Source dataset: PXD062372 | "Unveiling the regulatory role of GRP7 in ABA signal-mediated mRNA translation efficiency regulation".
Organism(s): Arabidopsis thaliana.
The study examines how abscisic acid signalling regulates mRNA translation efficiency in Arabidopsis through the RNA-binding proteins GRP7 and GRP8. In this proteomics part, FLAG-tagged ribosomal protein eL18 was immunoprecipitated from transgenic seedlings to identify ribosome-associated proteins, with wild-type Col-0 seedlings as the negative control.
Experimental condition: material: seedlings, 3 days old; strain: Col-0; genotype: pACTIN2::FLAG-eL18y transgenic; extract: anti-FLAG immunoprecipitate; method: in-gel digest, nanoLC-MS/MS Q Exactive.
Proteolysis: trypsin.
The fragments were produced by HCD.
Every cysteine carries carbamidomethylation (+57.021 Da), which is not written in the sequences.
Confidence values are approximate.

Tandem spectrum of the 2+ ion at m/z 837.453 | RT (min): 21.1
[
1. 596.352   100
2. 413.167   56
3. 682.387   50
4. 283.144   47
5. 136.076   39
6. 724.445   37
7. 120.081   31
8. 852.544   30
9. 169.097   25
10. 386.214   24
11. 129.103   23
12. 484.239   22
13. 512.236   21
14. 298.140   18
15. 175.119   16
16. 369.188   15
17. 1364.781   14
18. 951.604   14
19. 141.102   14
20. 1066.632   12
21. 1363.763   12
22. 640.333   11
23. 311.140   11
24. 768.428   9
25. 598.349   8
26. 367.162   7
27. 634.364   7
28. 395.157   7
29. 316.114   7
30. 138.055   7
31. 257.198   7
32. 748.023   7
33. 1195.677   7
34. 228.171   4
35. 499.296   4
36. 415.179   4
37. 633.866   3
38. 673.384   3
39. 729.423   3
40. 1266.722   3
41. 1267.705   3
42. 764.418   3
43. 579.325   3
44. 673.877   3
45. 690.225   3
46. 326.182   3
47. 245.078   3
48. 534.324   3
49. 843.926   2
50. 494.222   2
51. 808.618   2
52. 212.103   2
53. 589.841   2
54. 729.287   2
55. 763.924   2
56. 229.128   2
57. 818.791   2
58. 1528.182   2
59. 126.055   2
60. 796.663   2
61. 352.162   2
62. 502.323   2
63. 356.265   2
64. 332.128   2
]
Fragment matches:
596.35 y5
413.17 internal PAED
682.39 y12++
283.14 a2
136.08 imm. Y
724.45 y6
120.08 imm. F
852.54 y7
169.10 internal PA
386.21 y3
512.24 internal PAEDV
298.14 internal PAE
175.12 y1
369.19 y3-NH3
951.60 y8
141.10 internal PA-CO
1066.63 y9
1363.76 y12
640.33 internal PAEDVK
311.14 b2
598.35 y10++
316.11 internal AED
257.20 internal KK
1195.68 y10
228.17 internal VK
499.30 y4
633.87 y11++
673.38 y12-H2O++
1266.72 y11
579.33 y5-NH3
673.88 y12-NH3++
245.08 internal ED
212.10 internal PN
589.84 y10-NH3++
763.92 y13++
356.27 internal VKK
Call: FYPAEDVKKPLPNR
Assignment confidence: very high, 99%
Elemental formula: C78H120N20O21
Matched intensity: 81%
Bonds covered: 12 of 13
Measured neutral mass: 1672.891 Da
Order not shown by the fragments: P12-N13